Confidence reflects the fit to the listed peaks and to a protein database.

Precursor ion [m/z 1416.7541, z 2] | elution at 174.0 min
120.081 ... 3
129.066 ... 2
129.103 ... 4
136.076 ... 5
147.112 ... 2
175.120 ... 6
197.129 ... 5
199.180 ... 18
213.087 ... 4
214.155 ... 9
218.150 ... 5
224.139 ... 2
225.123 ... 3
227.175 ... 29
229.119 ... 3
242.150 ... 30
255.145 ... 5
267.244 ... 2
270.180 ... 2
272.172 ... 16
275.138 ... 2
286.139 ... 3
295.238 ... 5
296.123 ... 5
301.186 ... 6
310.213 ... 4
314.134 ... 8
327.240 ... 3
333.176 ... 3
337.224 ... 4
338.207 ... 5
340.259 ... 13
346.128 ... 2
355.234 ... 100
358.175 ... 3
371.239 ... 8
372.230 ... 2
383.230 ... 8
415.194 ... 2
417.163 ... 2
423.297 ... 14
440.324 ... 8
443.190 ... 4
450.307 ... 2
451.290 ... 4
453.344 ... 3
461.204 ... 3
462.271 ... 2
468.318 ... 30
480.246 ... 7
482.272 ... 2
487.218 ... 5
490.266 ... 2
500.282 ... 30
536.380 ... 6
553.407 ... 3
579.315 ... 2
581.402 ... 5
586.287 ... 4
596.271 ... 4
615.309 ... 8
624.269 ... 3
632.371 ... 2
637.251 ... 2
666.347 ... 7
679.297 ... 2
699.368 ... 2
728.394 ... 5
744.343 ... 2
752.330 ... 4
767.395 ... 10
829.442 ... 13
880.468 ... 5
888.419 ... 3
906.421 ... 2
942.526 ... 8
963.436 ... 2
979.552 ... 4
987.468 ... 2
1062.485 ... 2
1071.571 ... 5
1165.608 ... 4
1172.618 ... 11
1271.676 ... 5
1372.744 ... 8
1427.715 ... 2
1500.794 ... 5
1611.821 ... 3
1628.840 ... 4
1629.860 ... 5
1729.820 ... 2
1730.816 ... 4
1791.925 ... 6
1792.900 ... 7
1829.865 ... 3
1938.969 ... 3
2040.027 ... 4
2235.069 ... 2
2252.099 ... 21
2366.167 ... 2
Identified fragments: 175.120 (y1), 272.172 (y2), 371.239 (y3), 500.282 (y4), 615.309 (y5), 728.394 (y6), 829.442 (y7), 942.526 (y8), 1071.571 (y9), 1172.618 (y10), 1271.676 (y11), 1500.794 (y13), 1628.840 (y14), 1791.925 (y15), 1938.969 (y16), 2040.027 (y17), 2252.099 (y19), 227.175 (b2), 355.234 (b3), 468.318 (b4), 581.402 (b5), 255.145 (y2-NH3), 482.272 (y4-H2O), 1611.821 (y14-NH3), 2235.069 (y19-NH3), 337.224 (b3-H2O), 338.207 (b3-NH3), 450.307 (b4-H2O), 451.290 (b4-NH3), 199.180 (a2), 327.240 (a3), 440.324 (a4), 553.407 (a5), 197.129 (internal VP), 213.087 (internal PD), 214.155 (internal LQ-CO), 229.119 (internal LD), 242.150 (internal LQ), 296.123 (internal PDT-H2O), 314.134 (internal PDT), 358.175 (internal QQT), 461.204 (internal PDTF), 624.269 (internal PDTFY), 752.330 (internal PDTFYQ), 120.081 (immonium F), 136.076 (immonium Y)
Candidate sequences:
- LLQLLPDTFYQQTVTEITLDEVPR 0.99
Monoisotopic mass: 2831.4957 Da; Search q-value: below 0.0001; Species: Proteus mirabilis; Order taken from the database: P6-D7, Q12-T13

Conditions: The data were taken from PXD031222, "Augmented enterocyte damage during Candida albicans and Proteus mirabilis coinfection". Species in the dataset: Candida albicans and Proteus mirabilis HI4320. Conditions of this sample: strain: HI4320; medium: KBM cell culture medium; treatment: none (unconditioned medium); time: 5 h. Protein cleavage by trypsin. These spectra were measured on Q Exactive HF.